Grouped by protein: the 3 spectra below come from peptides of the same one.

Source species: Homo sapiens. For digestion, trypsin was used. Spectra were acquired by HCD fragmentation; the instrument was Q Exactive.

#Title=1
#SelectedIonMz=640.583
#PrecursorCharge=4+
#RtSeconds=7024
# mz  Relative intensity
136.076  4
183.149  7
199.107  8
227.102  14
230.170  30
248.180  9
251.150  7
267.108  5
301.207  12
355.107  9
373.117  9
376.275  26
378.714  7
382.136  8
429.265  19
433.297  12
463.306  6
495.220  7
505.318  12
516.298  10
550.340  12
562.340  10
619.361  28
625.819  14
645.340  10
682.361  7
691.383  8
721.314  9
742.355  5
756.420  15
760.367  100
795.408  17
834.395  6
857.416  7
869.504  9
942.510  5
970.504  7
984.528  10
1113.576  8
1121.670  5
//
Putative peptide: [+229.1629]-AQSEDPLPELHEDLHNEK[+229.1629]
Confidence in the match: near certain, 99%
Peaks accounted for: 376.28 [y1], 505.32 [y2], 619.36 [y3], 756.42 [y4], 378.71 [y4(2+)], 869.50 [y5], 984.53 [y6], 1113.58 [y7], 625.82 [y8(2+)], 682.36 [y9(2+)], 795.41 [y11(2+)], 301.21 [b1], 429.27 [b2], 516.30 [b3], 645.34 [b4], 760.37 [b5], 857.42 [b6], 970.50 [b7], 742.36 [b5-H2O], 942.51 [a7], 199.11 [internal-PE-CO], 227.10 [internal-PE], 251.15 [internal-LH], 267.11 [internal-HE], 382.14 [internal-HED], 495.22 [internal-LHED], 721.31 [internal-PELHED], 230.17 [tag ion]

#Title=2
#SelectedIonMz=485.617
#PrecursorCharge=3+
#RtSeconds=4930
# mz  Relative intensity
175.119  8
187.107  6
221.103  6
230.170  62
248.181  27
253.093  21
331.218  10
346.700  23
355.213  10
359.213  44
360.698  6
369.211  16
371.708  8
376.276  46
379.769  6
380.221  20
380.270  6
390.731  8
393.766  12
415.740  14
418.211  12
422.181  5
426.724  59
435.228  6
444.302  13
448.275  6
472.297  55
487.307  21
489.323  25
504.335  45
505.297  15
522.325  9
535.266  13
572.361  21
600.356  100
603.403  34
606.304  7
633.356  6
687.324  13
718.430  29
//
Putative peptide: [+229.1629]-ELQHDVQK[+229.1629]
Confidence in the match: near certain, 99%
Peaks accounted for: 376.28 [y1], 504.34 [y2], 603.40 [y3], 718.43 [y4], 359.21 [b1], 472.30 [b2], 600.36 [b3], 369.21 [b4(2+)], 426.72 [b5(2+)], 487.31 [y2-NH3], 360.70 [b4-NH3(2+)], 418.21 [b5-NH3(2+)], 331.22 [a1], 444.30 [a2], 572.36 [a3], 253.09 [internal-HD], 230.17 [tag ion]

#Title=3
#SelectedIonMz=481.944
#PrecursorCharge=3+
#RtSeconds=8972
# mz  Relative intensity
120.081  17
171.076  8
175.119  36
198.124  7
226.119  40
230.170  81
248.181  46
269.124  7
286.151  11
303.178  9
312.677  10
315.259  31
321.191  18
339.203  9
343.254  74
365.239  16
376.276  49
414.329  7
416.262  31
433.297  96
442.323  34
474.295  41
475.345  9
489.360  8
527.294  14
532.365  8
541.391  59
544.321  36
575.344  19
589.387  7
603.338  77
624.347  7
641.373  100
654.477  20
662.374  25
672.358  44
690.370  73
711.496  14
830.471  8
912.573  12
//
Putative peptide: [+229.1629]-IMESLPQIQR
Confidence in the match: near certain, 99%
Peaks accounted for: 175.12 [y1], 303.18 [y2], 416.26 [y3], 544.32 [y4], 641.37 [y5], 321.19 [y5(2+)], 343.25 [b1], 474.30 [b2], 603.34 [b3], 690.37 [b4], 286.15 [y2-NH3], 527.29 [y4-NH3], 624.35 [y5-NH3], 312.68 [y5-NH3(2+)], 672.36 [b4-H2O], 315.26 [a1], 575.34 [a3], 662.37 [a4], 198.12 [internal-PQ-CO], 226.12 [internal-PQ], 339.20 [internal-LPQ], 230.17 [tag ion]
Apparently also in the isolation window: [+229.1629]-LVVLGSGGVGK[+229.1629]/3 at m/z 481.98, with 376.28 [y1], 433.30 [y2], 442.32 [b2], 532.37 [y3], 541.39 [b3], 589.39 [y4], 654.48 [b4], 711.50 [b5], 912.57 [b8]

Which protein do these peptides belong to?
Nesprin-2 (SYNE2, Q8WXH0).